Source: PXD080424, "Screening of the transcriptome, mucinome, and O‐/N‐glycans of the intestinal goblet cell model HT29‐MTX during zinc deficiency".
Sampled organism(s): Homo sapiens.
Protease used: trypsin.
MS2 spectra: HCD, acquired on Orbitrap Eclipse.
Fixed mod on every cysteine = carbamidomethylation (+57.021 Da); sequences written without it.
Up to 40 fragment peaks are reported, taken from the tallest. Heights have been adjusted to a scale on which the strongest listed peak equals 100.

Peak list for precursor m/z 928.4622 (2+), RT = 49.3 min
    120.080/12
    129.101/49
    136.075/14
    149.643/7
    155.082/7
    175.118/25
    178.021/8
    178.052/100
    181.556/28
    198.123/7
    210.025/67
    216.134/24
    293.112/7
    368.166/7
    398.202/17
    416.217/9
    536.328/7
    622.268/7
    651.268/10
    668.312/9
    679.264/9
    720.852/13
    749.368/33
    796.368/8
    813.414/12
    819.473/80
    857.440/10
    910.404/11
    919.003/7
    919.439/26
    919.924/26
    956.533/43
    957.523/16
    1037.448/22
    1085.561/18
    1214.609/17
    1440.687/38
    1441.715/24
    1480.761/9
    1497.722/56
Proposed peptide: (ac)-TSKGPEEEHPSVTLFR
Posterior probability: 0.99
Modified residues: acetylation on the N-terminus
Elemental formula: C81H126N22O28
Monoisotopic mass: 1854.9112 Da
Precursor error: -0.7 ppm
Intensity explained: 49%
Cleavages seen: 9 of 15
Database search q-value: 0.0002
Source protein: Aminoacylase-1 (ACY1, Q03154)
Organism: Homo sapiens
Measured neutral mass: 1854.910 Da
Residues whose order the peaks leave open: T1-S2, P5-E6, P10-V12, T13-F15
Peak assignments: 175.118 (y1) | 536.328 (y4) | 819.473 (y7) | 956.533 (y8) | 1085.561 (y9) | 1214.609 (y10) | 1440.687 (y12) | 720.852 (y12²⁺) | 1497.722 (y13) | 749.368 (y13²⁺) | 813.414 (y14²⁺) | 416.217 (b4) | 1037.448 (b9) | 398.202 (b4-H2O) | 155.082 (int(GP)) | 198.123 (int(SK-H2O)) | 216.134 (int(SK)) | 120.080 (imm. F)